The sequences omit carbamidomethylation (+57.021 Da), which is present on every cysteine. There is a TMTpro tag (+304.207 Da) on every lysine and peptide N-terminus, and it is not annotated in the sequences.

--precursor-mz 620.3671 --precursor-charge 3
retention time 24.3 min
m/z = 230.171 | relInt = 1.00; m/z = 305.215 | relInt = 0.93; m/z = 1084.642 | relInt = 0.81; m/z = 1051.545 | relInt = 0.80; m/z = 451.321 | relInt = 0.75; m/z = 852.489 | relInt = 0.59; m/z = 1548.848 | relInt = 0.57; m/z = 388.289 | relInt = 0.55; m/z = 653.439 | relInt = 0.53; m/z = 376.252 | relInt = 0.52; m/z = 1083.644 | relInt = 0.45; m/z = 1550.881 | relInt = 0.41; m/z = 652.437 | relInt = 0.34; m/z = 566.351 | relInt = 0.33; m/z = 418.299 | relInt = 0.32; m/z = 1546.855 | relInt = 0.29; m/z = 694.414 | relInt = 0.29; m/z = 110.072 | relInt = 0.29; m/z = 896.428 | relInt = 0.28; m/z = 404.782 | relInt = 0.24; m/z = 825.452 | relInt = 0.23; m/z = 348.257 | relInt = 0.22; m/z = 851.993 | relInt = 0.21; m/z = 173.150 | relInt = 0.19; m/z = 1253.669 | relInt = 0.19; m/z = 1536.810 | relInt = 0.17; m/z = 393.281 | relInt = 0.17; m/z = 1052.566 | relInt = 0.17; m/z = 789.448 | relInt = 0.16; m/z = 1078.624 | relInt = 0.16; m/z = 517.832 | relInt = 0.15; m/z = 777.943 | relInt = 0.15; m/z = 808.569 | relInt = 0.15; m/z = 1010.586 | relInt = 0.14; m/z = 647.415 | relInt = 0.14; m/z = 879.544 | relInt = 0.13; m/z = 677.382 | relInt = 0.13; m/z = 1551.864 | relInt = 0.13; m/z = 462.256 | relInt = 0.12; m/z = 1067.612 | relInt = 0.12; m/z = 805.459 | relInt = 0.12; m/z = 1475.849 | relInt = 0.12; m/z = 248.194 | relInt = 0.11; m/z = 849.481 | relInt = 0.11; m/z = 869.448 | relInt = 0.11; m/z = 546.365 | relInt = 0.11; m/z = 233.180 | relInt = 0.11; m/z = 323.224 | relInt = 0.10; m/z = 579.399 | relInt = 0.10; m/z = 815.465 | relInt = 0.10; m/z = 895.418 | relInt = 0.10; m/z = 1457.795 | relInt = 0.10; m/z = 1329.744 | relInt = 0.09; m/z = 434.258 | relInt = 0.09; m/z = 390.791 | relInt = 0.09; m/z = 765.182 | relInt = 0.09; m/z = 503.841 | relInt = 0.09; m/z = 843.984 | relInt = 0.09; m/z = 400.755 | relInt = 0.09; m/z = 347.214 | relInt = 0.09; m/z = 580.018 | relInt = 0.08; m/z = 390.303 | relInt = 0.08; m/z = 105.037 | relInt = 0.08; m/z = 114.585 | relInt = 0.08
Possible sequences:
#1 AKPEMQDK (confidence 90%)
PTMs: only the fixed ones
Formula: C63[13C]21H142N14[15N]6O23S
Precursor mass error: -0.5 ppm
Share of listed intensity explained: 30%
Cleavages seen: 6 of 7
Neutral mass: 1858.079 Da
Order not fixed by the main ion series: P3-E4
Ions assigned: 305.215 tag ion, 348.257 a1, 376.252 b1, 404.782 b2^2, 451.321 y1, 517.832 b4^2, 566.351 y2, 677.382 y3-NH3, 694.414 y3, 808.569 b2, 825.452 y4, 1051.545 y6

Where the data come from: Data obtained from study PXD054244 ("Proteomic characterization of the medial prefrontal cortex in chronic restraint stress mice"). organism=Mus musculus. Sample conditions: material: medial prefrontal cortex. Cleaved with trypsin. MS/MS acquired on Orbitrap Fusion Lumos.